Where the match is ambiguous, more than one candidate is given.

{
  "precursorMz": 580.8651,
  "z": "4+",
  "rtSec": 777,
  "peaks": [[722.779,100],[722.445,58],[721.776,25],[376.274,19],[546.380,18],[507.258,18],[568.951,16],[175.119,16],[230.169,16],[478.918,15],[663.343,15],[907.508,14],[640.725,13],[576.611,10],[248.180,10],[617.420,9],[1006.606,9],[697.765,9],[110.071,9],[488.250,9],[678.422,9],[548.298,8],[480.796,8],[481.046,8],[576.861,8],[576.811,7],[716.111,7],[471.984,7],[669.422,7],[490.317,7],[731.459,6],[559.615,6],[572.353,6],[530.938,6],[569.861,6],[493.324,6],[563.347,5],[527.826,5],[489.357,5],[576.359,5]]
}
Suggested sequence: [+229.1629]-EK[+229.1629]GVLAK[+229.1629]PTHGNIIR, 0.90
Mods: a TMT 6/10/11-plex tag on the N-terminus, a TMT 6/10/11-plex tag on K2 and a TMT 6/10/11-plex tag on K7 | Calculated mass: 2319.4359 Da | Matched intensity: 23% | Measured neutral mass: 2319.431 Da | Order not shown by the fragments: E1-L5, A6-K7, P8-H10, G11-N12
Marked peaks:
y1: 175.119
cleaved tag: 230.169
y8: 907.508
b12+++: 640.725
precursor-NH3++++: 576.611
H immonium: 110.071
b13+++: 678.422
precursor-NH3++++ isotope: 576.861
b14+++: 716.111
b7+++: 471.984
y5: 572.353
b5++: 493.324
precursor-H2O++++: 576.359

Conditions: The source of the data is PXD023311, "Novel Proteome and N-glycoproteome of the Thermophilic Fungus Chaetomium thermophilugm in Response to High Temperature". The sample analysed here came from Thermochaetoides thermophila. Conditions of this sample: strain: CGMCC 3.17990; material: mycelium; medium: CCM medium; time: 3 days growth; temperature: 30, 50 and 55 °C mixed in one TMT set; fraction: 10. Digestion of the proteins employed trypsin. MS/MS on Q Exactive Plus, fragmentation by HCD.